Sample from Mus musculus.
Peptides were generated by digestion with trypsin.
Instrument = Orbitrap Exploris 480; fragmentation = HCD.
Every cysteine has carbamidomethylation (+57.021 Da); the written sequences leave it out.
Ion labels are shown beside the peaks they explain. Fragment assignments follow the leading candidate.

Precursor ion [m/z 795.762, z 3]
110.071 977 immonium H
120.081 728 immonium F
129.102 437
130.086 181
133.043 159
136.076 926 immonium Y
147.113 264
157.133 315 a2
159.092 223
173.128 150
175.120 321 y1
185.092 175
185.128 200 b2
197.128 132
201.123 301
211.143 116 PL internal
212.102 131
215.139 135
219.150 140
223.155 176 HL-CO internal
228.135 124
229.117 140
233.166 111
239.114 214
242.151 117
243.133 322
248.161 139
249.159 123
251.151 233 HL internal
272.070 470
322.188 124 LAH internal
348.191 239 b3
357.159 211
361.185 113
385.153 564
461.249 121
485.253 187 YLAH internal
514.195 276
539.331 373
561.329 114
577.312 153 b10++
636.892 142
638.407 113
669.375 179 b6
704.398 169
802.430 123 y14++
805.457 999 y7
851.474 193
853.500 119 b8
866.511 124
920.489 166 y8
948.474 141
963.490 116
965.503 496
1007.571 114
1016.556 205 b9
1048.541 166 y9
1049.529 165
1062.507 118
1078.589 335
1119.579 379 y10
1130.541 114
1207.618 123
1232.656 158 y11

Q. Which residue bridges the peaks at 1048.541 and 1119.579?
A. The gap amounts to 71.038; the matching residue is alanine (A) at residue mass 71.037.

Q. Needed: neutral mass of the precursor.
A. 2384.264 Da [(m/z − 1.00728) × 3].

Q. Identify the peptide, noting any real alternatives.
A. ALYLAHLAYHLAQDPLFSSVR
Confidence: 0.99

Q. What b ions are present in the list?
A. b2, b3, b6, b8, b9 and b10.

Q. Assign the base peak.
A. m/z 805.457 is identified as y7, representing the last 7 residues (PLFSSVR), charge 1+.

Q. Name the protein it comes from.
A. Nucleolar protein 6 (Nol6, Q8R5K4), residues 213 to 233.